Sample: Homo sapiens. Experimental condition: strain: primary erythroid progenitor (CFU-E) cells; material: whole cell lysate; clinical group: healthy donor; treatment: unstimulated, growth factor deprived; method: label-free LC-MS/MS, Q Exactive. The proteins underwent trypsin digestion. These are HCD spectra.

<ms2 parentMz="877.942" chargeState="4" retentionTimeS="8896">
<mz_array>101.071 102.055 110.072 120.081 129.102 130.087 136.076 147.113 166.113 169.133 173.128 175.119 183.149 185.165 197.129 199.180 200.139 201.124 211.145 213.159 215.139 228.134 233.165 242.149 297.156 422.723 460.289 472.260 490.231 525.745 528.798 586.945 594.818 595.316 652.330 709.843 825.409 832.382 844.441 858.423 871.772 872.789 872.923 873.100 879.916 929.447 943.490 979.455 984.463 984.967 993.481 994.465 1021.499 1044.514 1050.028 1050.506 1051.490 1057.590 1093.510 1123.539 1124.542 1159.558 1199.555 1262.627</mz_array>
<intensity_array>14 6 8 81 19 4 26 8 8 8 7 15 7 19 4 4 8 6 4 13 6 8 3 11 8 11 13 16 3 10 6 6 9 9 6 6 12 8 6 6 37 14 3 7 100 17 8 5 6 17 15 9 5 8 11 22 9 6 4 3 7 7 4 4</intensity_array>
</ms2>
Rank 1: VLPAQATEYAFAFIQVPQDDDARTDAVDSVVR at M+1 (very likely)
Modifications: none | Chemical formula: C155H239N41O52 | Matched intensity: 61% | From protein: Staphylococcal nuclease domain-containing protein 1 (SND1, Q7KZF4) | Residues: 788-819 | Protein's organism: Homo sapiens | Measured neutral mass: 3507.739 Da (M+1 peak) | Residues the ladder does not order: V1-L2, P3-A12, P17-D19, A22-D28, S29-V31
Fragment matches:
y1	175.119
y4	460.289
y11(2+)	594.818
y12(2+)	652.330
y13(2+)	709.843
y16(2+)	879.916
y16(3+)	586.945
y17(2+)	929.447
y18(2+)	993.481
y19(2+)	1050.028
y20(2+)	1123.539
b2	213.159
b12	1262.627
y9-18	943.490
y18-18(2+)	984.463
y18-17(2+)	984.967
a2	185.165
int. VP-28	169.133
int. LP-28	183.149
int. VP	197.129
int. QV-28	200.139
int. LP	211.145
int. QV	228.134
int. IQ	242.149
int. PAQ	297.156
Imm-Q	101.071
Imm-E	102.055
Imm-F	120.081
Imm-Y	136.076
y11(2+) 13C	595.316